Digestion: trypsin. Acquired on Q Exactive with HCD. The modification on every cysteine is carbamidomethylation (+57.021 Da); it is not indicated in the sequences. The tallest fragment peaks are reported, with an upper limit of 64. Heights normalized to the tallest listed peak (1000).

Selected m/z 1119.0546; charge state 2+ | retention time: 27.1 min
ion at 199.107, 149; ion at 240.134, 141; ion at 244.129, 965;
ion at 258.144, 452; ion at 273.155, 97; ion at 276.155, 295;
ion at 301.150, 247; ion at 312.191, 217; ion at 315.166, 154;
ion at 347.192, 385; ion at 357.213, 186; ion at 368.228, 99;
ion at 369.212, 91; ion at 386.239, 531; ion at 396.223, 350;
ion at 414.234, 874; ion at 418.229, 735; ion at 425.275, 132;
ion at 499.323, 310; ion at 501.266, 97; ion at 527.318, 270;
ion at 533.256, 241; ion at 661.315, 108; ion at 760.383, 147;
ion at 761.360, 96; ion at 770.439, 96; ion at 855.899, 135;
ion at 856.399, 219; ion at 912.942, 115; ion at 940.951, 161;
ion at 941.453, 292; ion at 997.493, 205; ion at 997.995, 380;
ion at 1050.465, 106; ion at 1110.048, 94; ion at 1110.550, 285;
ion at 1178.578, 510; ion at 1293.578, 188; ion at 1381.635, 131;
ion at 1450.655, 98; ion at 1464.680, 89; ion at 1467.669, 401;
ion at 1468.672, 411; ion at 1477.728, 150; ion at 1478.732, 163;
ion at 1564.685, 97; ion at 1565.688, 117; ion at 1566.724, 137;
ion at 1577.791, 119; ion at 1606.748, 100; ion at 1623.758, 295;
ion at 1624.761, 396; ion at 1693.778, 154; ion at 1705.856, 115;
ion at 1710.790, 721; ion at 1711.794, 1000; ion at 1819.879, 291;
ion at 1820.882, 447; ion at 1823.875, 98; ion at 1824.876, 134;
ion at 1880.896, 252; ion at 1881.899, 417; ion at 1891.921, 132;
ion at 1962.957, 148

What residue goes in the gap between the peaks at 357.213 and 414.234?
The step is 57.021; glycine (G) has residue mass 57.021 and matches it.

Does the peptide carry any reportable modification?
No.

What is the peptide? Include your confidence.
SGVLGISGVSSDFRDVQDAAEK, 99%

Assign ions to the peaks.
[(1711.794, "y16 isotope"), (244.129, "b3"), (414.234, "b5"), (418.229, "y4"), (1710.790, "y16"), (386.239, "a5"), (1178.578, "y10"), (258.144, "y2-H2O"), (1820.882, "b18 isotope"), (1881.899, "y18 isotope"), (1468.672, "y13 isotope"), (1467.669, "y13"), (1624.761, "y15 isotope"), (347.192, "y3"), (997.995, "y19++ isotope"), (396.223, "b5-H2O"), (499.323, "a6"), (276.155, "y2"), (1623.758, "y15"), (941.453, "y18++ isotope"), (1819.879, "b18"), (1110.550, "p-NH3++"), (527.318, "b6"), (1880.896, "y18"), (533.256, "y5"), (856.399, "y16++ isotope"), (997.493, "y19++"), (357.213, "b4"), (1478.732, "b15 isotope"), (940.951, "y18++"), (315.166, "int. GISG"), (1693.778, "y16-NH3"), (1477.728, "b15"), (760.383, "y7"), (1566.724, "y14"), (855.899, "y16++"), (1824.876, "y17 isotope"), (661.315, "y6"), (1823.875, "y17"), (1450.655, "y13-NH3"), (770.439, "b9"), (1110.048, "p-H2O++")]